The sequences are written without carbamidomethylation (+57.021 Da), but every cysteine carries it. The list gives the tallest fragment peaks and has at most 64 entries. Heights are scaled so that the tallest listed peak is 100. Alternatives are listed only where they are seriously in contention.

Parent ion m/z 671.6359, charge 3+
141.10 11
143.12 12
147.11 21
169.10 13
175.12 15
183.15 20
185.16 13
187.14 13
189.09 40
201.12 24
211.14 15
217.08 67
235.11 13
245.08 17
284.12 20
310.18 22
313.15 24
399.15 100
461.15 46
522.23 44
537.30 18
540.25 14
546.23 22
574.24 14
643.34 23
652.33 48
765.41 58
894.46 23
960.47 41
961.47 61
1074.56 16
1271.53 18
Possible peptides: {"SEEDIPADDFELDNLYK": "secure"}
Modified residues: none
Formula: C88H129N19O35
Calculated monoisotopic mass: 2011.8898 Da
Precursor mass error: -2.0 ppm
Explained intensity: 53%
Bond coverage: 9 of 16
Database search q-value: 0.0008
From protein: Merozoite surface protein 1 (PBANKA_0831000, A0A509ALB2)
Neutral mass: 2011.886 Da
Peptide ends: one end was not made by the enzyme
Peak labels:
141.10 11 unassigned
143.12 12 unassigned
147.11 21 y1
169.10 13 unassigned
175.12 15 unassigned
183.15 20 unassigned
185.16 13 unassigned
187.14 13 unassigned
189.09 40 a2
201.12 24 unassigned
211.14 15 unassigned
217.08 67 b2
235.11 13 unassigned
245.08 17 unassigned
284.12 20 PAD internal
310.18 22 y2
313.15 24 unassigned
399.15 100 PADD internal
461.15 46 b4
522.23 44 unassigned
537.30 18 y4
540.25 14 unassigned
546.23 22 unassigned
574.24 14 b5
643.34 23 unassigned
652.33 48 y5
765.41 58 y6
894.46 23 y7
960.47 41 unassigned
961.47 61 unassigned
1074.56 16 unassigned
1271.53 18 unassigned

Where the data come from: Proteins were cut into peptides with trypsin. Mass spectrometer used: Q Exactive Plus.